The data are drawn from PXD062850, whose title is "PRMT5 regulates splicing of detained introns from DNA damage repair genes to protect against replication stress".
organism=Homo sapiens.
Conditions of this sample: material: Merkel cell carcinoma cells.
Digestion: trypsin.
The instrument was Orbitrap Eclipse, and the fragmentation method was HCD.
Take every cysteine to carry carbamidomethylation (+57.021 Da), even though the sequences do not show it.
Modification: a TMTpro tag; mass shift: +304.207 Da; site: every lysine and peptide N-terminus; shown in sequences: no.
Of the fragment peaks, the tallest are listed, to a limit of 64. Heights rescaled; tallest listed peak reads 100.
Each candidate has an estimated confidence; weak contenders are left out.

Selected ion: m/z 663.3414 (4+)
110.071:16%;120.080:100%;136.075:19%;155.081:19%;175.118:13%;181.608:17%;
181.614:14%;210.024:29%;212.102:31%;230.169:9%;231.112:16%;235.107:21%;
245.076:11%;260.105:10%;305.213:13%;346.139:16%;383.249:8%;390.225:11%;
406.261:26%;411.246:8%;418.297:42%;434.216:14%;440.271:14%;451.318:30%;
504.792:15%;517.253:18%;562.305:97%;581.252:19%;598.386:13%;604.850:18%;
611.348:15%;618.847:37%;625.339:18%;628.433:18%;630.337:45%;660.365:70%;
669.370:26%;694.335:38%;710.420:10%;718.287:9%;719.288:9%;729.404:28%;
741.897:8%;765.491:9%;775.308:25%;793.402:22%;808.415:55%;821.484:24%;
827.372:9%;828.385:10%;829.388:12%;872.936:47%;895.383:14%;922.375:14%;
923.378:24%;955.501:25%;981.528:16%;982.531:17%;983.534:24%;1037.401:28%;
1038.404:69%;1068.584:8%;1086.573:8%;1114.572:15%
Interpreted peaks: 110.071 [imm. H], 136.075 [imm. Y], 175.118 [y1], 305.213 [whole tag], 383.249 [b4(2+)], 418.297 [b1], 434.216 [y3], 440.271 [b5(2+)], 504.792 [b6(2+)], 517.253 [y4-CH4SO], 562.305 [b7(2+)], 581.252 [y4], 618.847 [b8(2+)], 628.433 [b3], 630.337 [y5-CH4SO], 660.365 [b9-H2O(2+)], 669.370 [b9(2+)], 694.335 [y5], 729.404 [y6-CH4SO], 741.897 [b10-H2O(2+)], 765.491 [b4], 793.402 [y6], 808.415 [b11(2+)], 872.936 [b12(2+)]
Peptide matches:
1) IPIHNEDITYDELVLM[Oxidation]MQR (0.80)
2) IPIHNEDITYDELVLMM[Oxidation]QR (0.15)
Protein match: Protein TFG (TFG, Q92734)